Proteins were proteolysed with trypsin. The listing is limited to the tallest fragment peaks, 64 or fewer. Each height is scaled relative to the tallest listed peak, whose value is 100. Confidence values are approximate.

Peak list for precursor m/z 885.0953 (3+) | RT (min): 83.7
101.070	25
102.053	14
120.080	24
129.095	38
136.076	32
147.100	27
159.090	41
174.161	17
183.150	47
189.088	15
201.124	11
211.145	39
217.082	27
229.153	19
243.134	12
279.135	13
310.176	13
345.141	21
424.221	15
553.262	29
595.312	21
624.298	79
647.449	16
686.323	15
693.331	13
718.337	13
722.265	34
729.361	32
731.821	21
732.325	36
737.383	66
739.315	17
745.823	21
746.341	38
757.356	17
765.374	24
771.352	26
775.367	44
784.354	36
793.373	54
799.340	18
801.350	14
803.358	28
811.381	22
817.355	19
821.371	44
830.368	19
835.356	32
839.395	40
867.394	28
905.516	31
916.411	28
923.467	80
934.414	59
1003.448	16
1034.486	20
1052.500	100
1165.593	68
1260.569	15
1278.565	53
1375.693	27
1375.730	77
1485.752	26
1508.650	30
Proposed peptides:
- TTGAEM[Oxidation]DLVSEQPLIEWLAENYK (0.99)
Modified residues: oxidation on M6
Calculated mass: 2652.2629 Da
Error: +0.4 ppm
Intensity explained: 55%
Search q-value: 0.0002
Order not shown by the fragments: T1-D7, S10-Q12, P13-L14, Y22-K23
Fragment matches: {"310.176": "y2 +YK", "424.221": "y3 +N", "553.262": "y4 +E", "624.298": "y5 +A", "737.383": "y6 +L", "923.467": "y7 +W", "1052.500": "y8 +E", "1165.593": "y9 +I", "1375.730": "y11 +PL", "722.265": "b7", "835.356": "b8 +L", "934.414": "b9 +V", "1278.565": "b12 +SEQ", "1034.486": "y8-H2O", "1485.752": "y12-H2O", "771.352": "b8-CH4SO", "817.355": "b8-H2O", "916.411": "b9-H2O", "1003.448": "b10-H2O", "183.150": "internal PL-CO", "189.088": "internal SE-CO", "211.145": "internal PL", "217.082": "internal SE", "243.134": "internal IE", "345.141": "internal SEQ", "101.070": "immonium Q", "136.076": "immonium Y", "159.090": "immonium W"}